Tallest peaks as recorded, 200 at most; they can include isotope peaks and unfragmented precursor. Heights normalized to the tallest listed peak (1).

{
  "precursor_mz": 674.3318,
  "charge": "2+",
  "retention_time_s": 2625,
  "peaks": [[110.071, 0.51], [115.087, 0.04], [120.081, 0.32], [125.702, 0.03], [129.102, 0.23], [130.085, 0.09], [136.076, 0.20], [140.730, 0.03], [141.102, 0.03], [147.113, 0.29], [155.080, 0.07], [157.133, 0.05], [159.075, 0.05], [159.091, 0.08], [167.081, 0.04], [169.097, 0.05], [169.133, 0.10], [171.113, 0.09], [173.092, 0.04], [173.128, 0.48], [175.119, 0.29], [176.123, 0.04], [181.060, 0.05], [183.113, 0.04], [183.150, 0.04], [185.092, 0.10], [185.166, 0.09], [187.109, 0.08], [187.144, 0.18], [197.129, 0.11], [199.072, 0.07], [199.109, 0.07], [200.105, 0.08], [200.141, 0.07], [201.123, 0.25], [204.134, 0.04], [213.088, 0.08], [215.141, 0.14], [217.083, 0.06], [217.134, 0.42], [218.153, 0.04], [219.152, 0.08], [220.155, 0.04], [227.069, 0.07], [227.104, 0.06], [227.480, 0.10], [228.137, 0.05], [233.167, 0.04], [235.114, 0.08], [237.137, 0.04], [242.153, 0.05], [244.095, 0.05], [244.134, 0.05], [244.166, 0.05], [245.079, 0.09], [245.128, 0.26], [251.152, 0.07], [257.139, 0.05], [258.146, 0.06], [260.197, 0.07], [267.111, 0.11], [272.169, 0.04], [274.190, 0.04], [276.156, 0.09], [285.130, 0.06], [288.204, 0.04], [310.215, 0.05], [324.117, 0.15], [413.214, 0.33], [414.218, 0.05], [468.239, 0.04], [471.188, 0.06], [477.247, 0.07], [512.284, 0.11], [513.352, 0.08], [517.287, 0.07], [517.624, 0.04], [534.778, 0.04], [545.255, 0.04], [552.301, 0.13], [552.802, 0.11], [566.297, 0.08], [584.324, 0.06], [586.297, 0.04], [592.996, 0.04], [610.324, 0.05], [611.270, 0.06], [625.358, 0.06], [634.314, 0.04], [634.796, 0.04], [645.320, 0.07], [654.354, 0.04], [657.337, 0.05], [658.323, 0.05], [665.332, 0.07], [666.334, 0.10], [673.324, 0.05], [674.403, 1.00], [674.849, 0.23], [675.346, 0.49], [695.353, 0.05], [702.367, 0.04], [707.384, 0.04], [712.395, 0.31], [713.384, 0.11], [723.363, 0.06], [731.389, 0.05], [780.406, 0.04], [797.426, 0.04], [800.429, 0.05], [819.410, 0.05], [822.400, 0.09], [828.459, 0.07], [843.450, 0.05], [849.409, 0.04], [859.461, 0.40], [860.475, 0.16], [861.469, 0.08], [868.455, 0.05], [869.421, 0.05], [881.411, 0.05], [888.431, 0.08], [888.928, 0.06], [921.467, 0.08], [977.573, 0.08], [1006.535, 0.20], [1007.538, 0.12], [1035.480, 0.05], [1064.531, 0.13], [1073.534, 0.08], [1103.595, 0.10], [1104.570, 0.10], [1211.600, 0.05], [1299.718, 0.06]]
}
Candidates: {"EDPFFSLVHEK": 0.99}
Modifications: none
Molecular formula: C63H90N14O19
Precursor error: -1.2 ppm
Source protein: FAST kinase domain-containing protein 4 (TBRG4, Q3SZK4)
Taxon: Bos taurus
Precursor neutral mass: 1346.649 Da
Residues whose order the peaks leave open: E1-D2
Ions assigned: 110.07 imm. H, 859.46 y7+, 413.21 y3+, 120.08 imm. F, 712.40 y6+, 147.11 y1+, 129.10 y1-H2O+, 1006.54 y8+, 324.12 b3-H2O+, 552.30 y9++, 1007.54 y8+ 13C, 512.28 y4+, 552.80 y9++ 13C, 1103.60 y9+, 130.09 y1-NH3+, 276.16 y2+, 245.08 b2+, 227.07 b2-H2O+, 665.33 p-H2O++, 625.36 y5+, 217.08 a2+, 258.15 y2-H2O+, 471.19 b4-H2O+, 414.22 y3+ 13C

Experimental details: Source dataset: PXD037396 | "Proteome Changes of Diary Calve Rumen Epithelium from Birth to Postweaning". The sample was taken from Bos taurus. Conditions of this sample: strain: Holstein; material: rumen epithelium. The protein sample was treated with trypsin for digestion. The measurements used Q Exactive HF as the mass spectrometer and HCD for fragmentation.